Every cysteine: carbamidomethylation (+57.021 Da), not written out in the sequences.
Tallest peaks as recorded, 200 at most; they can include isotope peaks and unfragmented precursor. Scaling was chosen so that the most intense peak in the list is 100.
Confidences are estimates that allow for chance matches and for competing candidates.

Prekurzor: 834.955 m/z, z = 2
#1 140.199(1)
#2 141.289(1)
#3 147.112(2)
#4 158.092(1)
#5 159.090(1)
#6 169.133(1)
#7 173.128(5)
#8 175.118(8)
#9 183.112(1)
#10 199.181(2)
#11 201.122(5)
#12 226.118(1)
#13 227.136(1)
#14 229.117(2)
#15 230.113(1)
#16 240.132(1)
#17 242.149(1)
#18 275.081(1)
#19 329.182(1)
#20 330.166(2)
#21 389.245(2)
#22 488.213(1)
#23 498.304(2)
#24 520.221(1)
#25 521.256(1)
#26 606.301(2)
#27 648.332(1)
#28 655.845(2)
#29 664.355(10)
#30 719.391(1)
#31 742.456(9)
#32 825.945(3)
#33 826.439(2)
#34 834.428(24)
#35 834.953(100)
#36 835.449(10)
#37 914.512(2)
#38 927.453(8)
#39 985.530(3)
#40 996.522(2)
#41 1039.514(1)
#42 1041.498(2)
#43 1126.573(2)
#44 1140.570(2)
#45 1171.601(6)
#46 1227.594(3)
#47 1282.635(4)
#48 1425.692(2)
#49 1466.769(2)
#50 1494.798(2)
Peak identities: 158.092 y1-17; 175.118 y1; 199.181 a2; 201.122 internal LD-28; 229.117 internal LD; 242.149 internal LGA; 498.304 b4; 521.256 b10^2; 606.301 b12^2; 655.845 y13-17^2; 664.355 y13^2; 742.456 y7; 825.945 prec-18^2; 826.439 prec-18^2+i; 834.953 prec^2; 835.449 prec^2+i; 914.512 y9; 927.453 b9; 985.530 y10; 1041.498 b10; 1171.601 y12; 1282.635 b13; 1425.692 y14-17; 1494.798 b15
ID: ILDRGEAGDNLGALVR
Conf.: 0.99
PTMs: none; Molecular formula: C70H121N23O24; Theoretical neutral mass: 1667.8955 Da; Matched intensity: 75%; Backbone bonds with an ion: 9 of 15

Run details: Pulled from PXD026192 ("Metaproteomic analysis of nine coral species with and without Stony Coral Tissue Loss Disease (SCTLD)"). The sample: organism: Dichocoenia stokesii; material: coral nubbin (tissue with skeleton). The digest was prepared with trypsin. Acquisition instrument: Orbitrap Fusion Lumos.